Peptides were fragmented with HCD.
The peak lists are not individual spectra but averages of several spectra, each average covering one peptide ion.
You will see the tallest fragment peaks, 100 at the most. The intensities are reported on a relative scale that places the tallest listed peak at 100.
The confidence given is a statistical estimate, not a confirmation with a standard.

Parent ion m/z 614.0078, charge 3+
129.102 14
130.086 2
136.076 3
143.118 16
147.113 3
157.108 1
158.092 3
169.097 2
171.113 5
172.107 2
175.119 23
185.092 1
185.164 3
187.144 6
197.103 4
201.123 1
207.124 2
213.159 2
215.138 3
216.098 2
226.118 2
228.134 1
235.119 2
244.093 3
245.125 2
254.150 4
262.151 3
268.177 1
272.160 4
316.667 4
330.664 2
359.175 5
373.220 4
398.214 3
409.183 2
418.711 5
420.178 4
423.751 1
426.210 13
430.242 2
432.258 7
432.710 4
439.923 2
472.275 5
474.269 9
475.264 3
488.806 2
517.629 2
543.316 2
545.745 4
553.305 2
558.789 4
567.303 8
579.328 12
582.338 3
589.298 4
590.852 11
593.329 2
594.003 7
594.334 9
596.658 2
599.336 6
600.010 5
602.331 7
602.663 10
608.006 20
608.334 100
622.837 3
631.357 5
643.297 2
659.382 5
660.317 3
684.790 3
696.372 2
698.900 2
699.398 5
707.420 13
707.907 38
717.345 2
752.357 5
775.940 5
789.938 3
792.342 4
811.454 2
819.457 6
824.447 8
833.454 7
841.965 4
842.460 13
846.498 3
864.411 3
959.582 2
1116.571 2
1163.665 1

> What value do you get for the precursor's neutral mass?
1839.002 Da, i.e. (m/z − 1.00728) × 3.

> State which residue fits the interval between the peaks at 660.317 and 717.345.
The separation is 57.028, consistent with glycine (G) at residue mass 57.021.

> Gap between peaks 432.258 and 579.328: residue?
Gap 147.070: phenylalanine (F), residue mass 147.068.

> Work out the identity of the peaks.
y1 (175.12) | y2 (262.15) | y4 (432.26) | y5 (579.33) | y6 (707.42) | y8^2+ (488.81) | y10^2+ (590.85) | y11^2+ (659.38) | y12^2+ (707.91) | y14^3+ (543.32) | b4 (426.21) | b6 (660.32) | b6^2+ (330.66) | b7 (717.35) | b7^2+ (359.18) | b8 (864.41) | b8^2+ (432.71) | b10^2+ (567.30) | b14^2+ (789.94) | b15^2+ (833.45) | y1-H2O (157.11) | y1-NH3 (158.09) | y2-NH3 (245.13) | y7-NH3 (846.50) | y7-NH3^2+ (423.75) | y8-NH3 (959.58) | y10-NH3 (1163.67) | y10-NH3^2+ (582.34) | y12-H2O^2+ (698.90) | y12-NH3^2+ (699.40) | b4-NH3 (409.18) | b6-NH3 (643.30) | b10-NH3 (1116.57) | b10-NH3^2+ (558.79) | b11-NH3^2+ (622.84) | b12-NH3^2+ (696.37) | b15-H2O^2+ (824.45) | a2 (185.09) | a4 (398.21) | parent-H2O^3+ (608.01) | parent-NH3^3+ (608.33) | int(GL-CO) (143.12) | int(GL) (171.11) | int(LS) (201.12) | int(PH-CO) (207.12) | int(PH) (235.12)

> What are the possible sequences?
Q(pyro)TGRPHGFLRKFGLSR
Confidence: 0.99
Other candidates: none close